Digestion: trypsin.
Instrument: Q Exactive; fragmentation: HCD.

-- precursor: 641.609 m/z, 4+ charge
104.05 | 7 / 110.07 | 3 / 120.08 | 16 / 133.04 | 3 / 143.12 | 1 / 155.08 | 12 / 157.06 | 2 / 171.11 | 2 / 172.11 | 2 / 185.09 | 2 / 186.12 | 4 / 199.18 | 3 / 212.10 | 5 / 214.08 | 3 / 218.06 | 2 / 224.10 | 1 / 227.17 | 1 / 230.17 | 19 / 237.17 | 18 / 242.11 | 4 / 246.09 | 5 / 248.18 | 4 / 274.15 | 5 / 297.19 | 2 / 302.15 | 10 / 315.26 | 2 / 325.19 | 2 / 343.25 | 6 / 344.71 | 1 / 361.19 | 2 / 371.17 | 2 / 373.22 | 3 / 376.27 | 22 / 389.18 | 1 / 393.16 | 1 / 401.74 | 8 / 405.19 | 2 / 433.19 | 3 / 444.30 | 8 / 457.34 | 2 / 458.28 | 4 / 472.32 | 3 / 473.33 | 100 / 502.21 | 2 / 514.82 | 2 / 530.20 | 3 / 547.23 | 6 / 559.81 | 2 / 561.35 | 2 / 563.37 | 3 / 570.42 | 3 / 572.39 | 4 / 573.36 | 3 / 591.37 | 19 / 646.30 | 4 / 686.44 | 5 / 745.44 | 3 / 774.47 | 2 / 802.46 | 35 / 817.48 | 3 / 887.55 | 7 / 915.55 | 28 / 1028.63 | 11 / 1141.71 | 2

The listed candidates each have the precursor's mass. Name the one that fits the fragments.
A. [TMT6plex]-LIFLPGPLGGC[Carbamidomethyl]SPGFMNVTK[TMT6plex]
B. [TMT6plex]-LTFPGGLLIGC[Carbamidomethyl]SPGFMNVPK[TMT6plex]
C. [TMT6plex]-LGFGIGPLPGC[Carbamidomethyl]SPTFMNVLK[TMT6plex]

The peptide is [TMT6plex]-LTFPGGLLIGC[Carbamidomethyl]SPGFMNVPK[TMT6plex] (B). Matched fragment ions of the b and y series: 2 for A, 15 for B and 3 for C.

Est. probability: 0.99
Fragment ions:
y1 +K[TMT6plex]: 376.27
y2 +P: 473.33
y2++: 237.17
y3 +V: 572.39
y4 +N: 686.44
y5 +M: 817.48
y8++ +PGF: 559.81
b1 +[TMT6plex]-L: 343.25
b2 +T: 444.30
b3 +F: 591.37
b5 +PG: 745.44
b6 +G: 802.46
b7 +L: 915.55
b8 +L: 1028.63
b9 +I: 1141.71
b3-H2O: 573.36
a1: 315.26
a3: 563.37
a6: 774.47
a7: 887.55
internal-GL-CO: 143.12
internal-PG: 155.08
internal-GL: 171.11
internal-SP: 185.09
internal-LL-CO: 199.18
internal-PGG: 212.10
internal-GC[Carbamidomethyl]: 218.06
internal-SPG-H2O: 224.10
internal-LL: 227.17
internal-SPG: 242.11
internal-MN: 246.09
internal-FPG: 302.15
internal-PGGL: 325.19
internal-SPGF: 389.18
internal-FMN: 393.16
internal-PGFM: 433.19
internal-PGFMN: 547.23
internal-PGFMNV: 646.30
imm. M: 104.05
imm. F: 120.08
imm. C(cam): 133.04
whole tag: 230.17